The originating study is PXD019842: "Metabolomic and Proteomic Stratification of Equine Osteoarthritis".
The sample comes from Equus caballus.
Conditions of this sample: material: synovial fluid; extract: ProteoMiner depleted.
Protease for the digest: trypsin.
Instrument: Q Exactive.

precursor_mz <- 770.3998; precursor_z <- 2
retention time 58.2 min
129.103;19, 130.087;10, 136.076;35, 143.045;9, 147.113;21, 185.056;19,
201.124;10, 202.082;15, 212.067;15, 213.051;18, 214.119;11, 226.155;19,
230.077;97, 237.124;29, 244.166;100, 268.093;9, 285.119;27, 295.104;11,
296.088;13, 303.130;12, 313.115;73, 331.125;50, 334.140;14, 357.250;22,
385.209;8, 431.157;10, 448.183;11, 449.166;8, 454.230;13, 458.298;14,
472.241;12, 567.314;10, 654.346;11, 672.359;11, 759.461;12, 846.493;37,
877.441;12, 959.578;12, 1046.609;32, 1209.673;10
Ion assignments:
  244.166 y2
  230.077 b2
  313.115 b3-18
  331.125 b3
  846.493 y8
  136.076 Y immonium
  1046.609 y10
  357.250 y3
  147.113 y1
  226.155 y2-18
  129.103 y1-18
  213.051 b2-17
  212.067 b2-18
  202.082 a2
  458.298 y4
  303.130 a3
  759.461 y7
  959.578 y9
  201.124 int. SL
  130.087 y1-17
  1209.673 y11
Assignment: DNTYSLSSTLTLPK 0.99
Precursor error: +1.5 ppm
Explained intensity: 72%
Bond coverage: 10 of 13
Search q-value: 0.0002
Residues the ladder does not order: D1-N2, S8-L10